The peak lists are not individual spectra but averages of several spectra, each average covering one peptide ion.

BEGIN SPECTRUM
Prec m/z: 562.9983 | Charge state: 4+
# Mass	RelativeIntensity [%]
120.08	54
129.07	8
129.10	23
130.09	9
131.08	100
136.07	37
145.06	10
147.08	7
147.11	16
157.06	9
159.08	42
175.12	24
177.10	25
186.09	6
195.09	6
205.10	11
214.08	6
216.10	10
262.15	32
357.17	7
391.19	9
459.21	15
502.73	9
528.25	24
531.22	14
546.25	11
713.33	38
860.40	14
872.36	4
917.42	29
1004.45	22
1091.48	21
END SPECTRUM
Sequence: SAGFGQHGSGSGQSSGFGQHESR
Assignment confidence: 99%
PTMs: none; Theoretical neutral mass: 2247.9642 Da; Explained intensity: 83%; Bond coverage: 11 of 22
Fragment ions: 131.08: a2, 120.08: Imm-F, 159.08: b2, 713.33: y6, 262.15: y2, 917.42: y8, 177.10: int. GF-CO, 528.25: y4, 175.12: y1, 1004.45: y9, 1091.48: y10, 459.21: y8++, 860.40: y7, 531.22: b6-NH3, 546.25: y10++, 205.10: int. GF, 216.10: b3, 145.06: int. GS, 391.19: y3, 502.73: y9++, 129.07: int. AG, 357.17: y6++, 186.09: int. GQ, 195.09: int. HG

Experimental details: The sample derives from Homo sapiens. For these spectra the fragmentation method was HCD.